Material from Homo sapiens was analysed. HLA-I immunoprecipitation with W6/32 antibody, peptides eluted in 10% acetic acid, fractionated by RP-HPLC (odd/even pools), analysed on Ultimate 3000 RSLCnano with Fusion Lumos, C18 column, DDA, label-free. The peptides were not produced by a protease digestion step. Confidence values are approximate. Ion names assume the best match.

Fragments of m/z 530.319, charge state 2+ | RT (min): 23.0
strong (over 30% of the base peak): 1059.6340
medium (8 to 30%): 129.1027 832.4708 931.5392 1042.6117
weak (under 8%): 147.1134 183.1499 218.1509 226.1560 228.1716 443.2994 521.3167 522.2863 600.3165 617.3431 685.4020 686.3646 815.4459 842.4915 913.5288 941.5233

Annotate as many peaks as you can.
147.1134 → y1
218.1509 → y2
443.2994 → y4
685.4020 → y6
832.4708 → y7
931.5392 → y8
228.1716 → b2
617.3431 → b5
842.4915 → b7
913.5288 → b8
129.1027 → y1-18
815.4459 → y7-17
600.3165 → b5-17
521.3167 → precursor-18(2+)
1059.6340 → precursor

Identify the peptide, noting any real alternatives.
KVFNQPKAK (99%)

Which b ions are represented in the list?
b2, b5, b7 and b8.

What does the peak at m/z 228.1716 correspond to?
The ion b2 accounts for m/z 228.1716: the first 2 residues (KV), charge 1+.

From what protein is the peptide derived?
Cytoskeleton-associated protein 5 (CKAP5, Q14008), residues 96 to 104.